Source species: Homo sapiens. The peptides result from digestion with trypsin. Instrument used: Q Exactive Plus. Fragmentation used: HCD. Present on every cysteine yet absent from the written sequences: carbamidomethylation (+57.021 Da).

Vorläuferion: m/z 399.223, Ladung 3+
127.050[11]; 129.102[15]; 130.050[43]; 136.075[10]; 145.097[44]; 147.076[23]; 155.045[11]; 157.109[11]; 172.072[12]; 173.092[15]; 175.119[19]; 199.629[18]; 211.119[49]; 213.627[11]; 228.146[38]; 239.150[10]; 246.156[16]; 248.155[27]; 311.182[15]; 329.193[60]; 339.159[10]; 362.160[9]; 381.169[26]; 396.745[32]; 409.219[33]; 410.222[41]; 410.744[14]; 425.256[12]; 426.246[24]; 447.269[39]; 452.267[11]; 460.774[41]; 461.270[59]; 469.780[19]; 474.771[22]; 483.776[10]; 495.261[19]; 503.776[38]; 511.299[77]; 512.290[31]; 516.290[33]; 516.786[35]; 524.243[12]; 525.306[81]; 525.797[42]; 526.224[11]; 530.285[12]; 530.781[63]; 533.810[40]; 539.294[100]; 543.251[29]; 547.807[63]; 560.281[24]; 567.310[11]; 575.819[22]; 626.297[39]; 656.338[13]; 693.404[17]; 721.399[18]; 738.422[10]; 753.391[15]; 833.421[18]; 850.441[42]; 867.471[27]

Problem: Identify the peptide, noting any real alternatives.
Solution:
1) TARPPLREQQ (99%)

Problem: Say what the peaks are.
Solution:
130.05: y1-NH3
145.10: a2
147.08: y1
173.09: b2
213.63: b4²⁺
228.15: internal AR
311.18: b3-H2O
329.19: b3
396.75: b7²⁺
409.22: b4-NH3
426.25: b4
452.27: b8-H2O²⁺
461.27: b8²⁺
503.78: y8-NH3²⁺
512.29: y8²⁺
516.29: b9-H2O²⁺
516.79: b9-NH3²⁺
539.29: y9-NH3²⁺
543.25: y4-NH3
547.81: y9²⁺
560.28: y4
656.34: y5-NH3
721.40: internal PPLREQ
753.39: y6-NH3
850.44: y7-NH3
867.47: y7

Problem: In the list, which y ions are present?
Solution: y1, y4, y7, y8 and y9.

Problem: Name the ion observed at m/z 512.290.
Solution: m/z 512.290 is assigned as y8²⁺, that is, the last 8 residues (RPPLREQQ), charge 2+.

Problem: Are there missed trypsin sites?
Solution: 1, namely after R7.